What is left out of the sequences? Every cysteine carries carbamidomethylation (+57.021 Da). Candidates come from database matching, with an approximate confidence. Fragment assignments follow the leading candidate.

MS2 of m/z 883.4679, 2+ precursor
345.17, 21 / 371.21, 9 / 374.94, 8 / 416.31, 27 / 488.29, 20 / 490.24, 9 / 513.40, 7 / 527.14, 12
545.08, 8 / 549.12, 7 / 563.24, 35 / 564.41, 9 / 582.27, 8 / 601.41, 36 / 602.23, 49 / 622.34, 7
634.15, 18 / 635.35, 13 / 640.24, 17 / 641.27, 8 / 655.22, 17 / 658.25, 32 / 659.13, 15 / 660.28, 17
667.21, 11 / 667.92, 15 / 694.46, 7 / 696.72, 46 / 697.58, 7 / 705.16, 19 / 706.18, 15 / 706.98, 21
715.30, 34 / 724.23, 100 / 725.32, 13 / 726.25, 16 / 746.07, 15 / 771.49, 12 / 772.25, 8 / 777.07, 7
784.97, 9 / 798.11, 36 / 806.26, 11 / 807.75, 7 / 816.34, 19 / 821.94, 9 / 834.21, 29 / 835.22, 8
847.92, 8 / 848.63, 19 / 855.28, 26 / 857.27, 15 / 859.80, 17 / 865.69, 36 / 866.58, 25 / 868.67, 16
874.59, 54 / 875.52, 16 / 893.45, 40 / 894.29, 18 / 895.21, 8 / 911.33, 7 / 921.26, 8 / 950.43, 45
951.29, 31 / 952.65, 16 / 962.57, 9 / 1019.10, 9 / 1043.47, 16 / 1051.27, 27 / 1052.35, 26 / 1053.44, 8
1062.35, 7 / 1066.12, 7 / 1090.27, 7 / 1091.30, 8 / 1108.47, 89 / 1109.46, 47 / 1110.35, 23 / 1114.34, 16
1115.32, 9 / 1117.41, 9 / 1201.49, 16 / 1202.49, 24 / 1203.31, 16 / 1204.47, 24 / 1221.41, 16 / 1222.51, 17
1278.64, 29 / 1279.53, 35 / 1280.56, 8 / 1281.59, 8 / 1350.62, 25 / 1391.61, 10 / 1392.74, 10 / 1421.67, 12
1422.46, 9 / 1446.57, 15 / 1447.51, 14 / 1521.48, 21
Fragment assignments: 345.17 y3; 416.31 y4; 488.29 b5; 527.14 b6-H2O; 545.08 b6; 563.24 y5; 564.41 y5 isotope; 634.15 y6; 640.24 b7-H2O; 641.27 b7-H2O isotope; 658.25 b7; 659.13 b7 isotope; 696.72 y15++; 715.30 b8; 746.07 y16++; 806.26 y8; 816.34 b9; 855.28 b10-H2O; 874.59 precursor-H2O++; 893.45 y9; 894.29 y9 isotope; 950.43 y10; 951.29 y10 isotope; 1043.47 b12-H2O; 1108.47 y12; 1109.46 y12 isotope; 1278.64 y14; 1350.62 b15; 1391.61 y15; 1392.74 y15 isotope; 1421.67 b16
ID: SGMVLGLGTGSTAAFAVAR [near certain]
Modifications: none | Formula: C76H128N22O24S | Calculated mass: 1764.9193 Da | Precursor error: +1.1 ppm | Share of listed intensity explained: 42% | Bond coverage: 13 of 18 | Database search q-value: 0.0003 | Neutral mass: 1764.921 Da | Order not fixed by the main ion series: S1-M3, T12-A13, V17-R19

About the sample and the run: Cleavage enzyme: trypsin. Fragmentation mode: CID. Low-resolution MS/MS; allow 0.5 m/z on fragment masses.